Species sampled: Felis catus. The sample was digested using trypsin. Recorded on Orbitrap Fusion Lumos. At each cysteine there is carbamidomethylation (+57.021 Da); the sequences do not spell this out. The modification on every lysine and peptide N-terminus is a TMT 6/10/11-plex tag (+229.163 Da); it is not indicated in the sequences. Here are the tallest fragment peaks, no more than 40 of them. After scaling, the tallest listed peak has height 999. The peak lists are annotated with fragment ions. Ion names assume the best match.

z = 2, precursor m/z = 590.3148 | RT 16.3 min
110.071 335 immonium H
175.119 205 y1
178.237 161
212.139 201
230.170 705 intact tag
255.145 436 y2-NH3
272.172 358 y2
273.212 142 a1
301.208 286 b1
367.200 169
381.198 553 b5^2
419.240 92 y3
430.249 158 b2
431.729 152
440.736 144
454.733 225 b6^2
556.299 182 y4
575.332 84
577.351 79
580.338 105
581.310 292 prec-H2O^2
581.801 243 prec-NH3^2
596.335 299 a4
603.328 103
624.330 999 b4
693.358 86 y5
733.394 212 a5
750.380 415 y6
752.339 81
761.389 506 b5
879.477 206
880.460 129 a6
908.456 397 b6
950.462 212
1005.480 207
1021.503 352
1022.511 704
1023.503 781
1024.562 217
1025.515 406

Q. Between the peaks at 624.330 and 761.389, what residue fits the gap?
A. The gap is 137.059, which matches histidine (H), residue mass 137.059.

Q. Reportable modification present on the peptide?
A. No.

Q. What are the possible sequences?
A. AEGHHFPR [0.99]

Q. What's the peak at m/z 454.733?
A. m/z 454.733 corresponds to b6^2, i.e. the first 6 residues (AEGHHF), charge 2+.

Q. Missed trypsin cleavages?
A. It has none.

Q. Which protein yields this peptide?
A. N-acyl-aliphatic-L-amino acid amidohydrolase (GFUS, A0ABI8A0W7), residues 180 to 187.